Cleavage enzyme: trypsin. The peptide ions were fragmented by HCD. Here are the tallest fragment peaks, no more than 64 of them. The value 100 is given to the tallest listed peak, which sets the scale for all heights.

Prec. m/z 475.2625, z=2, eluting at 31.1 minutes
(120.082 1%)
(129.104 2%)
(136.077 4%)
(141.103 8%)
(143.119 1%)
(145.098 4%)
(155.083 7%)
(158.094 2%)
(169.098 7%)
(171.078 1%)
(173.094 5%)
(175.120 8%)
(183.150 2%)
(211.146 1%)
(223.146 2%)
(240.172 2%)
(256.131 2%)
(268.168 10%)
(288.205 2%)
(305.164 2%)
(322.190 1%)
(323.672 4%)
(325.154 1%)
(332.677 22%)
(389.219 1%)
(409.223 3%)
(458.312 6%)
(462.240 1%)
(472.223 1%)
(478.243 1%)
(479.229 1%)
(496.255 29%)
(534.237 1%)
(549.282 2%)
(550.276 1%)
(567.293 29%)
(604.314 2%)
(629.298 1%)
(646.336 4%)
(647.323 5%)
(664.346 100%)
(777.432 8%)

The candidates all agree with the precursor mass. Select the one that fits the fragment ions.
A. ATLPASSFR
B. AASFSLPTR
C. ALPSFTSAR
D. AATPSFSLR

A

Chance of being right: 99%
Ion assignments:
120.082,imm F
141.103,internal PA-CO
145.098,a2+
155.083,b2-H2O+
158.094,y1-NH3+
169.098,internal PA
173.094,b2+
175.120,y1+
183.150,internal LP-CO
211.146,internal LP
256.131,internal PAS
268.168,b3-H2O+
305.164,y2-NH3+
322.190,y2+
323.672,y6-H2O++
332.677,y6++
389.219,y7++
409.223,y3+
478.243,y4-H2O+
479.229,y4-NH3+
496.255,y4+
549.282,y5-H2O+
567.293,y5+
646.336,y6-H2O+
647.323,y6-NH3+
664.346,y6+
777.432,y7+